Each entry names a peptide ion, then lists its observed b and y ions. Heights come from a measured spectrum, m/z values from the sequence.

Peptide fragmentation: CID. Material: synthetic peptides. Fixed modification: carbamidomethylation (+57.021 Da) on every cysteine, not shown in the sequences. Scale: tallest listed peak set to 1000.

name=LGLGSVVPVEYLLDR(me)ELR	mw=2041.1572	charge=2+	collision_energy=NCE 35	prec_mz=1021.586
[288.203,50] y2,
[341.218,30] b4,
[417.246,50] y3,
[428.250,40] b5,
[527.319,130] b6,
[587.362,1000] y4,
[610.835,40] y9^2+,
[626.387,110] b7,
[702.389,50] y5,
[708.896,420] y11^2+,
[723.440,30] b8,
[758.430,250] y12^2+,
[807.964,140] y13^2+,
[815.473,40] y6,
[822.508,170] b9,
[851.480,170] y14^2+,
[877.988,110] b16^2+,
[879.991,270] y15^2+,
[934.530,110] b17^2+,
[936.533,140] y16^2+,
[951.551,110] b10,
[965.044,130] y17^2+,
[1091.621,270] y8,
[1114.614,50] b11,
[1220.663,40] y9,
[1227.698,40] b12,
[1340.782,60] b13,
[1416.785,260] y11,
[1455.809,850] b14,
[1515.853,80] y12,
[1625.926,30] b15,
[1754.969,520] b16,
[1868.053,310] b17

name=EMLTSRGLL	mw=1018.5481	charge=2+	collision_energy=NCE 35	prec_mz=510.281
[229.658,1000] y4^2+,
[245.186,50] y2,
[261.090,70] b2,
[302.207,30] y3,
[323.698,20] y6^2+,
[374.174,50] b3,
[380.240,110] y7^2+,
[388.192,20] b7^2+,
[444.734,380] b8^2+,
[445.760,180] y8^2+,
[458.309,110] y4,
[475.222,50] b4,
[545.341,300] y5,
[646.388,300] y6,
[718.355,20] b6,
[759.472,180] y7,
[775.377,40] b7,
[888.461,100] b8,
[890.513,10] y8

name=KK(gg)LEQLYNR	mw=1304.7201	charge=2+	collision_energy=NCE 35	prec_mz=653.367
[289.162,90] y2,
[347.188,10] y5^2+,
[371.240,260] b2,
[411.709,10] y6^2+,
[427.758,40] b6^2+,
[452.225,260] y3,
[468.251,10] y7^2+,
[484.324,130] b3,
[509.290,20] b7^2+,
[565.309,210] y4,
[566.311,100] b8^2+,
[589.320,970] y8^2+,
[613.367,220] b4,
[693.368,370] y5,
[741.425,50] b5,
[822.410,520] y6,
[854.509,120] b6,
[935.495,1000] y7,
[1017.573,80] b7,
[1131.616,50] b8,
[1177.632,420] y8

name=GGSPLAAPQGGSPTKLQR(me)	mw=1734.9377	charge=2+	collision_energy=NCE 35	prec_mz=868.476
[299.135,10] b4,
[412.219,20] b5,
[430.277,10] y3,
[479.277,10] y9^2+,
[483.256,30] b6,
[554.293,90] b7,
[558.372,20] y4,
[591.833,230] y11^2+,
[627.352,90] y12^2+,
[662.870,70] y13^2+,
[756.473,80] y6,
[767.939,230] y15^2+,
[779.405,20] b9,
[811.455,60] y16^2+,
[836.426,160] b10,
[839.965,20] y17^2+,
[843.505,30] y7,
[900.526,50] y8,
[957.548,130] y9,
[980.480,20] b12,
[1085.606,30] y10,
[1182.659,1000] y11,
[1253.696,180] y12,
[1324.733,40] y13,
[1419.759,10] b16,
[1547.818,30] b17

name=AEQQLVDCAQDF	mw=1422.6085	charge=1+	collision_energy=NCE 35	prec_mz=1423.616
[457.204,20] b4,
[480.209,20] y4,
[570.288,240] b5,
[640.240,60] y5,
[669.357,560] b6,
[755.266,150] y6,
[784.384,280] b7,
[854.335,220] y7,
[944.414,400] b8,
[967.419,190] y8,
[1015.451,670] b9,
[1095.478,130] y9,
[1143.510,670] b10,
[1223.536,200] y10,
[1258.537,1000] b11

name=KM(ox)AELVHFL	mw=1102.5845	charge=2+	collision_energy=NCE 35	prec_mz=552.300
[276.138,20] b2,
[279.170,170] y2,
[413.218,1000] b7^2+,
[416.229,200] y3,
[476.217,30] b4,
[486.752,810] b8^2+,
[488.252,40] y8^2+,
[515.298,40] y4,
[589.301,30] b5,
[628.382,40] y5,
[688.370,350] b6,
[757.424,20] y6,
[825.429,260] b7,
[828.461,90] y7,
[975.497,190] y8

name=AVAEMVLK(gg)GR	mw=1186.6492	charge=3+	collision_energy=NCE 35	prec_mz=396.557
[171.113,140] b2,
[232.140,60] y2,
[237.643,20] y3^2+,
[294.185,90] y4^2+,
[343.719,20] y5^2+,
[371.193,20] b4,
[409.239,50] y6^2+,
[473.761,20] y7^2+,
[474.278,90] y3,
[502.233,30] b5,
[509.279,1000] y8^2+,
[558.813,30] y9^2+,
[587.362,50] y4,
[601.301,40] b6,
[686.431,10] y5,
[714.385,20] b7

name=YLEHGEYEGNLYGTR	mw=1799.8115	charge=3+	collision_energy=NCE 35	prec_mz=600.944
[248.629,40] y4^2+,
[276.167,20] y2,
[277.155,20] b2,
[305.171,30] y5^2+,
[333.188,440] y3,
[362.193,20] y6^2+,
[390.704,40] y7^2+,
[446.695,40] b7^2+,
[455.225,10] y8^2+,
[496.251,1000] y4,
[511.217,190] b8^2+,
[536.757,40] y9^2+,
[539.727,110] b9^2+,
[543.256,20] b4,
[609.336,130] y5,
[629.789,20] y11^2+,
[653.291,890] b11^2+,
[723.378,70] y6,
[729.320,50] b6,
[734.823,240] b12^2+,
[763.333,130] b13^2+,
[780.400,110] y7,
[813.857,20] b14^2+,
[892.384,70] b7,
[909.442,20] y8,
[1021.426,60] b8,
[1078.448,20] b9,
[1192.491,70] b10,
[1305.575,30] b11

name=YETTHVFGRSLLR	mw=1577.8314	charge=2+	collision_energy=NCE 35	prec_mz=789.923
[288.203,20] y2,
[293.113,20] b2,
[351.224,20] y6^2+,
[366.172,20] b6^2+,
[394.161,20] b3,
[401.287,30] y3,
[439.706,30] b7^2+,
[468.217,10] b8^2+,
[474.293,20] y8^2+,
[488.319,120] y4,
[495.209,10] b4,
[542.822,90] y9^2+,
[546.267,40] b9^2+,
[589.783,30] b10^2+,
[593.346,50] y10^2+,
[632.267,180] b5,
[644.420,1000] y5,
[646.325,60] b11^2+,
[701.442,60] y6,
[702.867,100] b12^2+,
[708.391,60] y12^2+,
[731.336,150] b6,
[848.510,80] y7,
[878.404,40] b7,
[935.426,10] b8,
[947.578,60] y8,
[1084.637,20] y9,
[1091.527,60] b9,
[1178.559,10] b10,
[1291.643,30] b11,
[1404.727,300] b12

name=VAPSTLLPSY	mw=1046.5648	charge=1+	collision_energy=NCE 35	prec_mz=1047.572
[366.166,40] y3,
[479.250,100] y4,
[569.329,100] b6,
[682.413,1000] b7,
[779.466,20] b8,
[866.498,60] b9,
[877.467,340] y8